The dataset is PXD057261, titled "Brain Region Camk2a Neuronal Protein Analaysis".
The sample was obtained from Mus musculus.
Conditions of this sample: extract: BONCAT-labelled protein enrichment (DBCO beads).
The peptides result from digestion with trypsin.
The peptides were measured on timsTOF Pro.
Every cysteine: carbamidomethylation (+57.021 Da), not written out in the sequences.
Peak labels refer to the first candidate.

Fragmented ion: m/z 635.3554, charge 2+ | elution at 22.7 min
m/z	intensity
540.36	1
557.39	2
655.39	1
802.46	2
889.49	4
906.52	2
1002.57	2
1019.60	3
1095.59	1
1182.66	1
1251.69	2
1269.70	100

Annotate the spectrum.
1269.70 = parent, 889.49 = y(7)-NH3, 1019.60 = y(8), 906.52 = y(7), 557.39 = y(4), 802.46 = y(6)-NH3, 1002.57 = y(8)-NH3, 655.39 = y(5)-NH3, 1095.59 = b(9), 1182.66 = y(9), 540.36 = y(4)-NH3

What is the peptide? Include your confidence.
SYISFDILRR (almost certain, 99%)

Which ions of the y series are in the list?
y4, y7, y8 and y9.

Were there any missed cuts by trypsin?
Cleavage did not occur after R9; the total is 1.

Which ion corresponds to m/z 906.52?
m/z 906.52 is identified as y(7), representing the last 7 residues (SFDILRR), charge 1+.

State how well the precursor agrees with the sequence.
m/z (calc) = 635.3511; error = +6.7 ppm.